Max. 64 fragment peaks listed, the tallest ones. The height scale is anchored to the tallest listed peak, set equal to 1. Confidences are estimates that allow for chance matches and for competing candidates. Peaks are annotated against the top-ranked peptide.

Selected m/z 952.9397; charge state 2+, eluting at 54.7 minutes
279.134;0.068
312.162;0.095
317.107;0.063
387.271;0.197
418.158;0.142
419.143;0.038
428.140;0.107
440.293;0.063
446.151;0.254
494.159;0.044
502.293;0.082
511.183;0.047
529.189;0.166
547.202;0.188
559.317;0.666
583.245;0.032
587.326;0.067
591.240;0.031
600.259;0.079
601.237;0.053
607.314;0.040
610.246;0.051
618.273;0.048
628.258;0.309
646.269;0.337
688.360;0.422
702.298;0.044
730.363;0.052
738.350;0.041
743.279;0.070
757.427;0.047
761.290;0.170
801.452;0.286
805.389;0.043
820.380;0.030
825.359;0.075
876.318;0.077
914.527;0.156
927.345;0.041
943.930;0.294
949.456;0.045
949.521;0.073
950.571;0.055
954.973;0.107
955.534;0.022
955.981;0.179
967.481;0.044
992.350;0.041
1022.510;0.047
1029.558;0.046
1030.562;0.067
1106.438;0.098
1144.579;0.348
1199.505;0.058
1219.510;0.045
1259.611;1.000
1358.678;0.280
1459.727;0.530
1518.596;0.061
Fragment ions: y11 1259.611, y5 559.317, y13 1459.727, y6 688.360, y10 1144.579, b7 646.269, b7-H2O 628.258, parent-H2O^2+ 943.930, y7 801.452, y12 1358.678, b5 446.151, y3 387.271, b6 547.202, b8 761.290, b6-H2O 529.189, y8 914.527, a5 418.158, b5-H2O 428.140, y4 502.293, b9 876.318, b8-H2O 743.279, b4 317.107, b15 1518.596, b12-H2O 1199.505, y13^2+ 730.363, a7 618.273, y9 1029.558
Suggested sequence: SGDGETVDDDLLEGDIVR (99%)
Elemental formula: C77H125N21O35
Precursor error: +0.1 ppm
Intensity explained: 78%
Bond coverage: 12 of 17
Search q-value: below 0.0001
Neutral mass: 1903.865 Da

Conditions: Derived from Arabidopsis thaliana. Experimental condition: extract: IgG bead affinity purification, in-gel tryptic digest. enzyme=trypsin. Which instrument? maXis.